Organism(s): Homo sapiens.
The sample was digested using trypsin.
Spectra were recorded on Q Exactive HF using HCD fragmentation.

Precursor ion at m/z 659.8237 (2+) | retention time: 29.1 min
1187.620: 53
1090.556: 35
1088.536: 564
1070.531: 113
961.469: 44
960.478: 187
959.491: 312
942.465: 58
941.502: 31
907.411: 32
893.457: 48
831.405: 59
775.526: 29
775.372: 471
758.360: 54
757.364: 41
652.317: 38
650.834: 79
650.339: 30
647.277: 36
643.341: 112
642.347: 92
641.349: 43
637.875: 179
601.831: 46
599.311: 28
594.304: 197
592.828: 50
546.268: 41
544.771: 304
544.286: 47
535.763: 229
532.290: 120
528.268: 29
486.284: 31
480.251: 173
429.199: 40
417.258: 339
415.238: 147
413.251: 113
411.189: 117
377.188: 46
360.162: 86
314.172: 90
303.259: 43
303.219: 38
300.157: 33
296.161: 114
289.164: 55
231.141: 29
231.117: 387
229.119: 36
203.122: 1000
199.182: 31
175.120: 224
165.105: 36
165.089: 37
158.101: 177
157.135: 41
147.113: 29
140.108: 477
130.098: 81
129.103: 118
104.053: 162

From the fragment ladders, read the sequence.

Taking the precursor at m/z 659.8237 with its charge of 2+, we get a neutral mass of 1317.633 Da.

y series read C-terminus first; origin at water plus a proton (19.018):
y1 147.113: +128.095 = K
y2 303.219: +156.106 = R
y? 417.258: +114.039 = tentatively N, or G + G
y? 532.290: +115.032 = D
y? 775.372: +243.082 = a gap (could be D + Q, or E + N, or G + W, in either order)
y? 959.491: +184.119 = a gap (could be A + L/I, in either order)
y? 1088.536: +129.045 = E
y? 1187.620: +99.084 = V
Intact peptide (MH+) less the final y ion: 131.02 = M

Take a proton (1.007) as the start and read the b series from the N-terminus:
b2 231.117: +230.110 = a gap (could be E + T, or M + V, in either order)
b3 360.162: +129.045 = E
b? 544.286: +184.124 = a gap (could be A + L/I, in either order)

The steps fix MVE[184.124 Da][243.082 Da]D[114.039 Da]RK, where a mass stands for residues that they leave open.

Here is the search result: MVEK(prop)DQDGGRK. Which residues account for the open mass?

184.124: K(prop), 184.121 by calculation
243.082: DQ, 243.086 by calculation
114.039: GG, 114.043 by calculation
The peptide's calculated mass is 1317.635 Da.

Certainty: fairly confident
Assignments:
y1: 147.113
y2: 303.219
y4: 417.258
y5: 532.290
y7: 775.372
y8: 959.491
y8++: 480.251
y9: 1088.536
y9++: 544.771
y10: 1187.620
y10++: 594.304
b2: 231.117
b3: 360.162
b4: 544.286
y1-H2O: 129.103
y7-H2O: 757.364
y8-NH3: 942.465
y9-H2O: 1070.531
y9-H2O++: 535.763
a2: 203.122
internal VE: 229.119
internal EK(prop)-H2O: 296.161
internal K(prop)D: 300.157
internal EK(prop): 314.172
internal EK(prop)D-H2O: 411.189
internal EK(prop)D: 429.199
internal VEK(prop)D: 528.268
imm(M): 104.053